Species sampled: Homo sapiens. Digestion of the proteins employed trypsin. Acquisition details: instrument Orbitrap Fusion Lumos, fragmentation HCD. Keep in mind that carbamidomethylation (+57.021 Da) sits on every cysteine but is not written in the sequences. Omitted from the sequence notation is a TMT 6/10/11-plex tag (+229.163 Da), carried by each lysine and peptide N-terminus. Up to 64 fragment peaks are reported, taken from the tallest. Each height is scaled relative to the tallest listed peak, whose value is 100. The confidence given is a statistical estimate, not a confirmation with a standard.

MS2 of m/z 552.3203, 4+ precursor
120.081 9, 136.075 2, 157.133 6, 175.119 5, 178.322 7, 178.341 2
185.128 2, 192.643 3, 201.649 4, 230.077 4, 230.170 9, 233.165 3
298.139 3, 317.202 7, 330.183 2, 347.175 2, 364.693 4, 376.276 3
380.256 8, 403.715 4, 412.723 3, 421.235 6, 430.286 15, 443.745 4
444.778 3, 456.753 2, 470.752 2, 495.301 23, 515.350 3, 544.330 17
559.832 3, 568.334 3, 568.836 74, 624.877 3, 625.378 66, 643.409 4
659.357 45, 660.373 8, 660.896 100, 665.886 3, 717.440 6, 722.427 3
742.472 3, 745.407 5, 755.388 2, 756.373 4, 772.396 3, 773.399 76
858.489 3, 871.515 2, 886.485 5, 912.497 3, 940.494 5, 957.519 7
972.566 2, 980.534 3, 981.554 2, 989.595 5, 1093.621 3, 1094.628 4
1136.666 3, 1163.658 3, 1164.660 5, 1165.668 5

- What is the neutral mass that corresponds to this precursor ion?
  The value is 2205.252 Da, the product of (m/z − 1.00728) and 4.

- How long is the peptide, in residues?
  15 residues long.

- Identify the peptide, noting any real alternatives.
  #1 SINDNIAIFTEVQKR (confidence 99%)

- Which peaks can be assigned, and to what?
  y1 = 175.119, y4(2+) = 380.256, y5(2+) = 444.778, y6 = 989.595, y6(2+) = 495.301, y7 = 1136.666, y7(2+) = 568.836, y8(2+) = 625.378, y9(2+) = 660.896, y10(2+) = 717.440, b1 = 317.202, b2 = 430.286, b3 = 544.330, b4 = 659.357, b5 = 773.399, b6 = 886.485, b7 = 957.519, y2-NH3 = 515.350, y3-NH3 = 643.409, y4-NH3 = 742.472, y5-NH3 = 871.515, y6-NH3 = 972.566, y7-H2O(2+) = 559.832, b5-H2O = 755.388, b5-NH3 = 756.373, b7-NH3 = 940.494, a5 = 745.407, a6 = 858.489, int(IA-CO) = 157.133, int(IA) = 185.128, int(ND) = 230.077, immonium F = 120.081, cleaved tag = 230.170